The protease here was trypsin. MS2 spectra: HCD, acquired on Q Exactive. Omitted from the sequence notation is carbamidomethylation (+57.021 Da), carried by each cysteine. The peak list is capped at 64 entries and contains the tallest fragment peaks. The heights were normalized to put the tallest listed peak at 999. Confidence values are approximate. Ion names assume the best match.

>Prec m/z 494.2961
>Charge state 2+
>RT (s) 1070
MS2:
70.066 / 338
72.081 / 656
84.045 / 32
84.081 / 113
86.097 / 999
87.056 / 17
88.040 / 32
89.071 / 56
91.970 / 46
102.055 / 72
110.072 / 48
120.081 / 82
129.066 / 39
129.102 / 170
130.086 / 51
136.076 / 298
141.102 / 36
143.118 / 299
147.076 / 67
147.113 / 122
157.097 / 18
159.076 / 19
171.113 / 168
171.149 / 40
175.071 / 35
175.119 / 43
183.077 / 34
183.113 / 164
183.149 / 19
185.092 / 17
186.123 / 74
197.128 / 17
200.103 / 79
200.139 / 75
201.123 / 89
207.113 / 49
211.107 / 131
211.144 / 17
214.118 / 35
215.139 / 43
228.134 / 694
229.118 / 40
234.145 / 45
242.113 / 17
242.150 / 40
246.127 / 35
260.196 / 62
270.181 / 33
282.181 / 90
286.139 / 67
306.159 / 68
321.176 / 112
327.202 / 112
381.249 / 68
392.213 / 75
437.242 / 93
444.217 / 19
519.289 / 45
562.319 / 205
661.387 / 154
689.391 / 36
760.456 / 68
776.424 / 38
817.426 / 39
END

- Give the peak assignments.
  y1	147.11
y2	234.15
y3	321.18
y4	392.21
y6	562.32
y7	661.39
y8	760.46
b2	228.13
b3	327.20
y1-H2O	129.10
y1-NH3	130.09
b2-NH3	211.11
a2	200.14
int GI-CO	143.12
int SS-CO	147.08
int VG	157.10
int AS	159.08
int GI	171.11
int SS	175.07
int NV-CO	186.12
int NV	214.12
int GIA	242.15
int VGI	270.18
imm V	72.08
imm K-NH3	84.08
imm L/I	86.10
imm N	87.06

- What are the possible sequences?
  LNVVGIASSK 99%

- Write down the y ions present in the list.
  y1, y2, y3, y4, y6, y7 and y8.

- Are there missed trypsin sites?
  None.

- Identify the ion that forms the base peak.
  The peak at m/z 86.097 comes from imm L/I, that is, the immonium ion of leucine or isoleucine.

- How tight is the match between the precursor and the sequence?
  The error is +1.6 ppm relative to the theoretical m/z of 494.2953.